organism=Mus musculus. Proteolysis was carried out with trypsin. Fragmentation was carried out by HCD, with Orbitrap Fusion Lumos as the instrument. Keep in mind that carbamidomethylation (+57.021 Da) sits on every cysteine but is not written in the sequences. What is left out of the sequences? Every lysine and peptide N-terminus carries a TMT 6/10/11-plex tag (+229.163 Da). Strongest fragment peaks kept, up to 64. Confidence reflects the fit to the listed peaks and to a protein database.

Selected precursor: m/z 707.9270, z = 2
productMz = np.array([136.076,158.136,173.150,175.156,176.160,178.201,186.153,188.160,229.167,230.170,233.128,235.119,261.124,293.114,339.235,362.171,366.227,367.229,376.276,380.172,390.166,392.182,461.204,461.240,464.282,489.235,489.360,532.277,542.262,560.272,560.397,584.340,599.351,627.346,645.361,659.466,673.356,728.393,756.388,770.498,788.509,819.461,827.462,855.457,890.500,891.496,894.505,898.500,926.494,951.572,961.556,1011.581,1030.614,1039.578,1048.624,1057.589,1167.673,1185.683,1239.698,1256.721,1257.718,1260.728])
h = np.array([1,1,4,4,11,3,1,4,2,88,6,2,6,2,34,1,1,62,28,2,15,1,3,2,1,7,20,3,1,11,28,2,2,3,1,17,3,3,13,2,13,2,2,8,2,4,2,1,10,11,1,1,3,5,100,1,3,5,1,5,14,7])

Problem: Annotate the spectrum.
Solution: 376.276: y1+ | 489.360: y2+ | 560.397: y3+ | 659.466: y4+ | 788.509: y5+ | 951.572: y6+ | 1048.624: y7+ | 367.229: b1+ | 464.282: b2+ | 627.346: b3+ | 756.388: b4+ | 855.457: b5+ | 926.494: b6+ | 1039.578: b7+ | 770.498: y5-H2O+ | 1030.614: y7-H2O+ | 339.235: a1+ | 599.351: a3+ | 728.393: a4+ | 827.462: a5+ | 898.500: a6+ | 1011.581: a7+ | 233.128: internal PY-CO | 261.124: internal PY | 293.114: internal YE | 390.166: internal PYE | 392.182: internal YEV | 489.235: internal PYEV | 560.272: internal PYEVA | 673.356: internal PYEVAI | 136.076: imm Y | 230.170: cleaved tag

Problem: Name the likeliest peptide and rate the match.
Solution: HPYEVAIK
Probability correct: 0.99